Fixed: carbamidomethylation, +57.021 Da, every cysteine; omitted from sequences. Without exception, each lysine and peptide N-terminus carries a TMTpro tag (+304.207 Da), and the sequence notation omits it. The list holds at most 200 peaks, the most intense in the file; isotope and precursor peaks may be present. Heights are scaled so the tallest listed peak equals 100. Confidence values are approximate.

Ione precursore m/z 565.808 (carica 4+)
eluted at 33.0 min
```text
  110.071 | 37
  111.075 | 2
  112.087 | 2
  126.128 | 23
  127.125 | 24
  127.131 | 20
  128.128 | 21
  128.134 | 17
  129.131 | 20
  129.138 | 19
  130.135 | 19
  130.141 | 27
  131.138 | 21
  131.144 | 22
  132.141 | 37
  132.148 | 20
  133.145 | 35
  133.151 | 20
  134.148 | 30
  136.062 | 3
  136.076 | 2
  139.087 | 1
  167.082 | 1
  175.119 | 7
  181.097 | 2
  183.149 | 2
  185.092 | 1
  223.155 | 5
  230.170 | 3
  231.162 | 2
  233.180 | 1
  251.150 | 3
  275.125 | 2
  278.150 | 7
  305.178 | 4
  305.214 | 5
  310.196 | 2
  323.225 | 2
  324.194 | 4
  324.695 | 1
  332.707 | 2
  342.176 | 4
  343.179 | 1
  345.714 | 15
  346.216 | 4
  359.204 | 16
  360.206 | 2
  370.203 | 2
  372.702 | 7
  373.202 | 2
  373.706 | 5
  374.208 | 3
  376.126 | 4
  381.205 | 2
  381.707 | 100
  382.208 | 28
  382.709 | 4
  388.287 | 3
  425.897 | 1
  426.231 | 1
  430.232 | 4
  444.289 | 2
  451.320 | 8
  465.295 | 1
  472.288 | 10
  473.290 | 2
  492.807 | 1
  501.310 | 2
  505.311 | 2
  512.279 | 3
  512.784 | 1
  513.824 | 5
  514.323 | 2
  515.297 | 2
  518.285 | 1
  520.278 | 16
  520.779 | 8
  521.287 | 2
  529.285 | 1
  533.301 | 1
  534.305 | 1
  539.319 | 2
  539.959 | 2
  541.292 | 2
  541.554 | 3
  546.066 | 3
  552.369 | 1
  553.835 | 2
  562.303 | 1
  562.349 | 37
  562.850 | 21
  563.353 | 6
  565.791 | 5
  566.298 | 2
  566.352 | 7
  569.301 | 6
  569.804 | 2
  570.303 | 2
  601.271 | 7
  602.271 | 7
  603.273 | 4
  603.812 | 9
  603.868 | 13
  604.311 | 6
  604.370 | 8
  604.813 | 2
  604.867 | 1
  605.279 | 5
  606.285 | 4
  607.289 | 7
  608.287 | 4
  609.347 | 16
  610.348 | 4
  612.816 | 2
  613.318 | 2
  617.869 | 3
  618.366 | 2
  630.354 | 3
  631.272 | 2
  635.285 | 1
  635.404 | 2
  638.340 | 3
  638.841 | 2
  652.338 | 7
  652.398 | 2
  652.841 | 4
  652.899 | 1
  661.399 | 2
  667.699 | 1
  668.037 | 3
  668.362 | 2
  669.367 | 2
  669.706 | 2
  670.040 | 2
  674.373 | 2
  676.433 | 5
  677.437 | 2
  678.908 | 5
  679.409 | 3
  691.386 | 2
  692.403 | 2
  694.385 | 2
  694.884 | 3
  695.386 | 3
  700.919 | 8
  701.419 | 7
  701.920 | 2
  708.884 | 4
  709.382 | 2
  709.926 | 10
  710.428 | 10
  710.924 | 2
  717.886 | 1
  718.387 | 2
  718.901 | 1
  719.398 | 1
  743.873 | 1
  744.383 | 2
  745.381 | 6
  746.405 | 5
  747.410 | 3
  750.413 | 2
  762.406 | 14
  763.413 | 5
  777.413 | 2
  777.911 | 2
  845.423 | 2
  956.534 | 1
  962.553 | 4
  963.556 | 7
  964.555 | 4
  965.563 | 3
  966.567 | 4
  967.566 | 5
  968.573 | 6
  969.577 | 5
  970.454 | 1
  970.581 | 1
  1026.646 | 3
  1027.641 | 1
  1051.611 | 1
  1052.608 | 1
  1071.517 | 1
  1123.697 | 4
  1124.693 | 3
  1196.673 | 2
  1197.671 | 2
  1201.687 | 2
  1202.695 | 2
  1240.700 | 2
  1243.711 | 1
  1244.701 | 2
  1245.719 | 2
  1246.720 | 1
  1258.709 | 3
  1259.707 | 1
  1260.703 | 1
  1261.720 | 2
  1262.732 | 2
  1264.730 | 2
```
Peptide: RGEDPPT[Phospho]PPPRPQK, probability 99%
PTMs: phosphorylation on T7 | Calculated monoisotopic mass: 2259.2022 Da | Matched intensity: 60% | Protein: RalBP1-associated Eps domain-containing protein 2 (REPS2, Q8NFH8) | Protein positions: 473-486 | Species: Homo sapiens | Measured neutral mass: 2259.203 Da
Ions assigned: 451.320 y1 +K, 676.433 y3 +PQ, 465.295 y5^2 +PR, 1026.646 y6 +P, 513.824 y6^2, 1123.697 y7 +P, 562.349 y7^2, 231.162 b1^2 +R, 324.194 b3^2 +GE, 762.406 b4 +D, 381.707 b4^2, 430.232 b5^2 +P, 505.311 y6-17^2, 553.835 y7-17^2, 603.868 y8-98^2, 652.398 y9-98^2, 700.919 y10-98^2, 501.310 b2-17, 630.354 b3-17, 745.381 b4-17, 372.702 b4-18^2, 520.278 b7-98^2, 376.126 int. PPT[Phospho], 112.087 imm. R-17, 305.214 whole tag, 126.128 reporter ion, 127.125 reporter ion, 127.131 reporter ion, 128.128 reporter ion, 128.134 reporter ion, 129.131 reporter ion, 129.138 reporter ion, 130.135 reporter ion, 130.141 reporter ion, 131.138 reporter ion, 131.144 reporter ion, 132.141 reporter ion, 132.148 reporter ion, 133.145 reporter ion, 133.151 reporter ion, 134.148 reporter ion, 324.695 b3^2+i, 373.202 b4-18^2+i, 382.208 b4^2+i, 382.709 b4^2+2i, 514.323 y6^2+i, 520.779 b7-98^2+i, 562.850 y7^2+i, 563.353 y7^2+2i, 604.370 y8-98^2+i, 604.867 y8-98^2+2i, 652.899 y9-98^2+i, 677.437 y3+i, 701.419 y10-98^2+i, 701.920 y10-98^2+2i, 763.413 b4+i, 1027.641 y6+i, 1124.693 y7+i

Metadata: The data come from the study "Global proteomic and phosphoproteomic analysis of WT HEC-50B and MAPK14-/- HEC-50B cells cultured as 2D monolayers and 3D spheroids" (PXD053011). Source species: Homo sapiens. Recorded for this sample: strain: HEC-50B; material: cells; time: 12 days culture; extract: phosphopeptides (Fe-NTA enrichment); mixed conditions: wild type and MAPK14 knockout, 2D monolayer and 3D spheroid; fraction: 2. The protein sample was treated with trypsin for digestion. These are HCD spectra acquired on Orbitrap Exploris 480.